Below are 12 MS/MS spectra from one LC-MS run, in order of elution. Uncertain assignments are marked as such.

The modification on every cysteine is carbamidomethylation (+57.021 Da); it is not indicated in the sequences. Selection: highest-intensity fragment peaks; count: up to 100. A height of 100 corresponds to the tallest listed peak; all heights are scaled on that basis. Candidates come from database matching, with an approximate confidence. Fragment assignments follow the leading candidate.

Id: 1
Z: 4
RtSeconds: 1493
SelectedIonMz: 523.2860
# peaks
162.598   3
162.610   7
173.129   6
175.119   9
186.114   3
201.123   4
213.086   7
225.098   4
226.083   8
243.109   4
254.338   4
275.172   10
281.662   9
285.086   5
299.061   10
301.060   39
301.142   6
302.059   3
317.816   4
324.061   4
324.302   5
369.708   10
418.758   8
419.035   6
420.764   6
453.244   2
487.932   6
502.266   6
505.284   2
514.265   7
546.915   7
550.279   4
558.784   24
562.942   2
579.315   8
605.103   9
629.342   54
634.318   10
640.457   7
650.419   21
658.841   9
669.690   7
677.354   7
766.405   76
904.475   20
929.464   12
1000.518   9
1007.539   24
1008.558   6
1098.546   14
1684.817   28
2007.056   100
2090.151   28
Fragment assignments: no assignments
Top candidate: unknown
Precursor neutral mass: 2089.115 Da

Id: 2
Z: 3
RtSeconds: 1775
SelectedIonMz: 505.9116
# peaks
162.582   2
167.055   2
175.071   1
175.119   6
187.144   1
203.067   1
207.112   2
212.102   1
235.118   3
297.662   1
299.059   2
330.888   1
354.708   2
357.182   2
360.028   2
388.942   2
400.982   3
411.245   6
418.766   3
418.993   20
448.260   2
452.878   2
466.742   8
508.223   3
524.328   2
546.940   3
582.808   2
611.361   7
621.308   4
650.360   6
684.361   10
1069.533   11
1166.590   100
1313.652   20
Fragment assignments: no assignments
Top candidate: unknown
Precursor neutral mass: 1514.713 Da

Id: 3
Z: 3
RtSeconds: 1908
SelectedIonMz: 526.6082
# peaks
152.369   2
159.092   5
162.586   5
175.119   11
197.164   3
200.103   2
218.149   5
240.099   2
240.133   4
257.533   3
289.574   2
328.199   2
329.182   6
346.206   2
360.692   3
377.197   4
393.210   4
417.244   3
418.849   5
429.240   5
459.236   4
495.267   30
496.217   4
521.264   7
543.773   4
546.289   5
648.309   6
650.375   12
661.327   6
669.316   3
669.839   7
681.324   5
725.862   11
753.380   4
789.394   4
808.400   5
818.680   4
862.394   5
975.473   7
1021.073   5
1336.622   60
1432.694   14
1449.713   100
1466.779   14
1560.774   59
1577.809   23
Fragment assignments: imm. W (159.092) | int(QA) (200.103) | y2 (218.149) | y3-H2O (328.199) | y3-NH3 (329.182) | y3 (346.206) | b6-NH3(2+) (377.197) | b8-NH3(2+) (543.773) | y5 (661.327) | b6-NH3 (753.380) | y6 (808.400) | y10 (1336.622) | y11-NH3 (1432.694) | y11 (1449.713) | precursor (1577.809)
Top candidate: KINREEFWEQAK
Confidence: leaning
Precursor neutral mass: 1576.803 Da

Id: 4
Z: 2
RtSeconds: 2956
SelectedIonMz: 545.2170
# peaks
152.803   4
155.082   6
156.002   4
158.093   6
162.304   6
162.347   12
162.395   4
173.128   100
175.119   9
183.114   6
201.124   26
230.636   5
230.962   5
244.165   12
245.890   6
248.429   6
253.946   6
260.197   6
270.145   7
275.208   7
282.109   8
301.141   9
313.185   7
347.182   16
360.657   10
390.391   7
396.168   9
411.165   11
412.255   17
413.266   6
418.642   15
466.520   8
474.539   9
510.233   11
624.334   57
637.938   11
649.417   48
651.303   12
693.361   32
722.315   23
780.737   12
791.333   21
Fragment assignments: no assignments
Top candidate: no peptide assigned
Precursor neutral mass: 1088.419 Da

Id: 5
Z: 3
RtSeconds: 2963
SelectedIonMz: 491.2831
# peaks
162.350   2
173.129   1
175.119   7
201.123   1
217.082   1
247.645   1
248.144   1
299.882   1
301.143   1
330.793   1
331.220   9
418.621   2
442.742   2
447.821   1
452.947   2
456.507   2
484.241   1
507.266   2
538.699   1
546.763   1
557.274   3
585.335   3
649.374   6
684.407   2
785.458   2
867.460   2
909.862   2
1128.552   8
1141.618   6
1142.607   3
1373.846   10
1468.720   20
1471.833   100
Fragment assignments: a2 (173.129) | y1 (175.119) | b2 (201.123) | y2 (331.220) | y4-NH3 (557.274) | b5 (585.335) | b6 (684.407) | b7 (785.458) | b10 (1141.618) | precursor (1471.833)
Top candidate: SIRDLVTLQDRR
Confidence: tentative
Competing matches: SLRDLVTLQDRR (tentative)
These differ only by I and L, which have the same mass.
Precursor neutral mass: 1470.827 Da

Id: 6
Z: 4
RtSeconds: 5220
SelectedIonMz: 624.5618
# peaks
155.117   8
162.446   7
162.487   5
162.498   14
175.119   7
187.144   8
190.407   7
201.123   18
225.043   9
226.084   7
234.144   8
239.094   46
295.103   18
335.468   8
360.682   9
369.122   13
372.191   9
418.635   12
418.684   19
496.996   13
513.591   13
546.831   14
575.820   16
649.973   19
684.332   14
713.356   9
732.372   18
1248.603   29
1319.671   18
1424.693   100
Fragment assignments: no assignments
Top candidate: no confident match
Precursor neutral mass: 2494.218 Da

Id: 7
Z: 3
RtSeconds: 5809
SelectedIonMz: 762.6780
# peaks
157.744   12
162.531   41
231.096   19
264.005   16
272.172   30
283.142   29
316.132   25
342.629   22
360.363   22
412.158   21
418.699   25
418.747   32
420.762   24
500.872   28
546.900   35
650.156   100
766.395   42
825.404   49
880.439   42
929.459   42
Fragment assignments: no assignments
Top candidate: not identified
Precursor neutral mass: 2285.012 Da

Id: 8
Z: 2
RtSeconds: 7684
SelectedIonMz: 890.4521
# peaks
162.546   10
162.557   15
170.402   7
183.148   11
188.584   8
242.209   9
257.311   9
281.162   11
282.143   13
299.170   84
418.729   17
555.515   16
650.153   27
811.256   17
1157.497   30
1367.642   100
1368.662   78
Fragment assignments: no assignments
Top candidate: unidentified
Precursor neutral mass: 1778.890 Da

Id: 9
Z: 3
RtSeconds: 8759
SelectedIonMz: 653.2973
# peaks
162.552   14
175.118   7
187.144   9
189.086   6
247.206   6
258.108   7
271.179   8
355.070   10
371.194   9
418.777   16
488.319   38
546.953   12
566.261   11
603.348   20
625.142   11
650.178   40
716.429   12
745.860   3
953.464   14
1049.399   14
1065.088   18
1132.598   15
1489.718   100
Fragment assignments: no assignments
Top candidate: unassigned
Precursor neutral mass: 1956.870 Da

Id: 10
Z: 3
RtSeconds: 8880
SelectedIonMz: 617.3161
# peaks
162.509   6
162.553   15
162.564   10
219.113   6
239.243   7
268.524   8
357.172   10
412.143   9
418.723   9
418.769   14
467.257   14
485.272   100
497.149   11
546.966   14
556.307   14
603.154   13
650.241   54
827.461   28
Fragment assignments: int(AF) (219.113) | b4-H2O (412.143) | y5-H2O (467.257) | y5 (485.272) | y6 (556.307) | y9 (827.461)
Top candidate: EDNAVYAFLGLTAPPGSK
Confidence: tentative
Precursor neutral mass: 1848.926 Da

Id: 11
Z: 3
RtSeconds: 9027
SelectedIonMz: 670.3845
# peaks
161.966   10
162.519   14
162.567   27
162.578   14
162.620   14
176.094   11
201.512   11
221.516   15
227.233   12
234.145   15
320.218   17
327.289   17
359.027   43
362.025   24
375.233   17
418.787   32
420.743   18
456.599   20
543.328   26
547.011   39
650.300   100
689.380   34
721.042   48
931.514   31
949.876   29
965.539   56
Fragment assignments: y2 (234.145) | y6 (689.380) | y8 (931.514) | b9 (965.539)
Top candidate: NRLPQLTAAIELVNEISK
Confidence: tentative
Precursor neutral mass: 2008.132 Da

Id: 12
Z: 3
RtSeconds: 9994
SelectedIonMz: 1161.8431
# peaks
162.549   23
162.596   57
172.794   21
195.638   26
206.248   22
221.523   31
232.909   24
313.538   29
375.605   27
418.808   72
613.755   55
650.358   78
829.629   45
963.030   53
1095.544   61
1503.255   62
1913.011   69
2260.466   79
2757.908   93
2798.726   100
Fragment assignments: no assignments
Top candidate: unidentified
Precursor neutral mass: 3482.507 Da

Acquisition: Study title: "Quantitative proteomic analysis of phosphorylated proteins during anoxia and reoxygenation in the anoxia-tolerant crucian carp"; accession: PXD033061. Sample: Carassius carassius. Sample details: material: brain; extract: phosphopeptides (TiO2 enrichment). Peptides were produced with trypsin as the protease. Data acquired on Q Exactive.